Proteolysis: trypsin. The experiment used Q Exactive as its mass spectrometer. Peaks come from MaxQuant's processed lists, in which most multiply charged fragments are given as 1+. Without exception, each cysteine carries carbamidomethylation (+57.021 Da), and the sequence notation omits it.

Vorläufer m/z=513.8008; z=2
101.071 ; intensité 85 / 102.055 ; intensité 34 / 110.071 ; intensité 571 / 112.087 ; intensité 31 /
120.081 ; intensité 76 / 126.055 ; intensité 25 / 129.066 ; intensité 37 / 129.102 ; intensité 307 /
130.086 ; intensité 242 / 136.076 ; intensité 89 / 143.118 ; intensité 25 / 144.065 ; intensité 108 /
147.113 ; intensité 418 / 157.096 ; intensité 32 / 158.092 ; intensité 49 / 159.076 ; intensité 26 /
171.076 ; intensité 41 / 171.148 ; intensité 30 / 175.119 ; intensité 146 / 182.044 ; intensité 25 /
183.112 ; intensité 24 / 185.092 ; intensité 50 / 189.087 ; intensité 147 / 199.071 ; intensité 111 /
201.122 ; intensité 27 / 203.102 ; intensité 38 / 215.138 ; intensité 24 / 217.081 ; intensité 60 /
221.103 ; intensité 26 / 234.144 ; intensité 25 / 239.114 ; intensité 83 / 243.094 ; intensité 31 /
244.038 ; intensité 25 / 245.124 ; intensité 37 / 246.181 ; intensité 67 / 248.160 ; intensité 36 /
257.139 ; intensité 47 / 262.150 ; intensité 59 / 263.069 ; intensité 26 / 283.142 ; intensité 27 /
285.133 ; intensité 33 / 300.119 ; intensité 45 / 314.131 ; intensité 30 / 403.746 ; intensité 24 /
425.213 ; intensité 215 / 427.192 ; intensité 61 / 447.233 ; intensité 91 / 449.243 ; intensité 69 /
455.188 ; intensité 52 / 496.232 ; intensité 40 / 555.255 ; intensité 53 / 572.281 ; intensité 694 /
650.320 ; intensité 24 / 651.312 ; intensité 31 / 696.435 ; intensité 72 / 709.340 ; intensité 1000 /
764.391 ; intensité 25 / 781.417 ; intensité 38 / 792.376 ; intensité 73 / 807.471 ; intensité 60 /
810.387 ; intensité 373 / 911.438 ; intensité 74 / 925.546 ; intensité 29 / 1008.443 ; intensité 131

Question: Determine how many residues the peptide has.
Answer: 9 residues in total.

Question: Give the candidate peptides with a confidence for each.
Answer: TTQHSILVK (0.99)

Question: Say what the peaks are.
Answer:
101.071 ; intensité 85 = imm Q / 102.055 ; intensité 34 = n/a / 110.071 ; intensité 571 = imm H / 112.087 ; intensité 31 = n/a /
120.081 ; intensité 76 = n/a / 126.055 ; intensité 25 = n/a / 129.066 ; intensité 37 = n/a / 129.102 ; intensité 307 = y_1-H2O /
130.086 ; intensité 242 = y_1-NH3 / 136.076 ; intensité 89 = n/a / 143.118 ; intensité 25 = n/a / 144.065 ; intensité 108 = n/a /
147.113 ; intensité 418 = y_1 / 157.096 ; intensité 32 = n/a / 158.092 ; intensité 49 = n/a / 159.076 ; intensité 26 = n/a /
171.076 ; intensité 41 = n/a / 171.148 ; intensité 30 = n/a / 175.119 ; intensité 146 = n/a / 182.044 ; intensité 25 = n/a /
183.112 ; intensité 24 = n/a / 185.092 ; intensité 50 = b_2-H2O / 189.087 ; intensité 147 = n/a / 199.071 ; intensité 111 = n/a /
201.122 ; intensité 27 = n/a / 203.102 ; intensité 38 = b_2 / 215.138 ; intensité 24 = n/a / 217.081 ; intensité 60 = n/a /
221.103 ; intensité 26 = n/a / 234.144 ; intensité 25 = n/a / 239.114 ; intensité 83 = n/a / 243.094 ; intensité 31 = n/a /
244.038 ; intensité 25 = n/a / 245.124 ; intensité 37 = n/a / 246.181 ; intensité 67 = y_2 / 248.160 ; intensité 36 = n/a /
257.139 ; intensité 47 = n/a / 262.150 ; intensité 59 = n/a / 263.069 ; intensité 26 = n/a / 283.142 ; intensité 27 = n/a /
285.133 ; intensité 33 = n/a / 300.119 ; intensité 45 = n/a / 314.131 ; intensité 30 = b_3-NH3 / 403.746 ; intensité 24 = y_7-H2O^2 /
425.213 ; intensité 215 = n/a / 427.192 ; intensité 61 = n/a / 447.233 ; intensité 91 = n/a / 449.243 ; intensité 69 = n/a /
455.188 ; intensité 52 = n/a / 496.232 ; intensité 40 = n/a / 555.255 ; intensité 53 = b_5 / 572.281 ; intensité 694 = n/a /
650.320 ; intensité 24 = b_6-H2O / 651.312 ; intensité 31 = b_6-NH3 / 696.435 ; intensité 72 = y_6 / 709.340 ; intensité 1000 = n/a /
764.391 ; intensité 25 = b_7-NH3 / 781.417 ; intensité 38 = b_7 / 792.376 ; intensité 73 = n/a / 807.471 ; intensité 60 = y_7-NH3 /
810.387 ; intensité 373 = n/a / 911.438 ; intensité 74 = n/a / 925.546 ; intensité 29 = y_8 / 1008.443 ; intensité 131 = n/a